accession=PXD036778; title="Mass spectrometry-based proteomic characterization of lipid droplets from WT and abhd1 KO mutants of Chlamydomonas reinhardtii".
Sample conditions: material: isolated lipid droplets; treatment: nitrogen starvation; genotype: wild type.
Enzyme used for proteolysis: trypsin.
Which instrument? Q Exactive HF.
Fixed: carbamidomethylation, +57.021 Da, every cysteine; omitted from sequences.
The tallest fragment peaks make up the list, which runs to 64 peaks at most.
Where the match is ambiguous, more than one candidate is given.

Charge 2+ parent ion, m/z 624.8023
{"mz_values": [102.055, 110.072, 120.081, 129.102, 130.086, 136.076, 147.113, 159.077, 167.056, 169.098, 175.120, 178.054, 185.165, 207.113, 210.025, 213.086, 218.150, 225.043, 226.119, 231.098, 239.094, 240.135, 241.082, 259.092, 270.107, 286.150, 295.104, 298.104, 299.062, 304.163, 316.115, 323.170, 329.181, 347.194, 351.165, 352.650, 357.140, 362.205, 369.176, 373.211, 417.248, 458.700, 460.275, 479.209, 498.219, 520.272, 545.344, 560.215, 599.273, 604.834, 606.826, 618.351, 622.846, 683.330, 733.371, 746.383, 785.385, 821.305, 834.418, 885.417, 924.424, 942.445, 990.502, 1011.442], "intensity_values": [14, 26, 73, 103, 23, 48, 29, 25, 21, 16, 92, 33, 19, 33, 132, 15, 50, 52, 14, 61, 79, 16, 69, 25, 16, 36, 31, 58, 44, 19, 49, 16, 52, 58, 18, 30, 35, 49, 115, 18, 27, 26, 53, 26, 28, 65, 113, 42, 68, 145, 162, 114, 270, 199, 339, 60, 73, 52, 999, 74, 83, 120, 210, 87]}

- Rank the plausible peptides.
  EEGVTDSALEAK
Posterior probability: 99%

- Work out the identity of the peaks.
  m/z 147.113: y1
m/z 218.150: y2
m/z 347.194: y3
m/z 460.275: y4
m/z 618.351: y6
m/z 733.371: y7
m/z 834.418: y8
m/z 990.502: y10
m/z 259.092: b2
m/z 316.115: b3
m/z 129.102: y1-H2O
m/z 130.086: y1-NH3
m/z 329.181: y3-H2O
m/z 241.082: b2-H2O
m/z 298.104: b3-H2O
m/z 498.219: b5-H2O
m/z 102.055: a1
m/z 231.098: a2
Further peaks fit a co-eluting peptide: GTFGTTYSATNK [z=2] - b2 159.077, y3 362.205, y5 520.272, y6 683.330, y9 942.445